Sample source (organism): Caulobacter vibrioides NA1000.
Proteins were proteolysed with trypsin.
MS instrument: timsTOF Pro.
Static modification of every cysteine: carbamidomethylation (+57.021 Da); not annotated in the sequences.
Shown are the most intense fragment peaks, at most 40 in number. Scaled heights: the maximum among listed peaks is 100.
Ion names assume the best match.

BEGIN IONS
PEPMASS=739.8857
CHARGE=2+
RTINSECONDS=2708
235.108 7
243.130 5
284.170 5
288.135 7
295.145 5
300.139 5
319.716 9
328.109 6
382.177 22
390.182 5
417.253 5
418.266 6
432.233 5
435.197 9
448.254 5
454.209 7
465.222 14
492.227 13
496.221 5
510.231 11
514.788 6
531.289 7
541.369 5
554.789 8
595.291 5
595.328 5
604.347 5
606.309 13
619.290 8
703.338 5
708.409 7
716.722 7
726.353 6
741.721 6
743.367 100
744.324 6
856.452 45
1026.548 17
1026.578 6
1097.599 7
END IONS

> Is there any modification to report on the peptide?
No modifications to list.

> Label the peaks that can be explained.
531.289 = y_4, 743.367 = y_6, 856.452 = y_7, 1026.548 = y_9, 1097.599 = y_10, 235.108 = b_2, 382.177 = b_3, 510.231 = b_5, 435.197 = b_4-H2O, 492.227 = b_5-H2O, 295.145 = int FF

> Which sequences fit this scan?
SFFAGLLPDDLQR, probability 99%

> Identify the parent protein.
Toxin protein module HipA (CCNA_00482, A0A0H3C5Z1), residues 62 to 74.

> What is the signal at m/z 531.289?
What appears at m/z 531.289 is y_4, namely the last 4 residues (DLQR), charge 1+.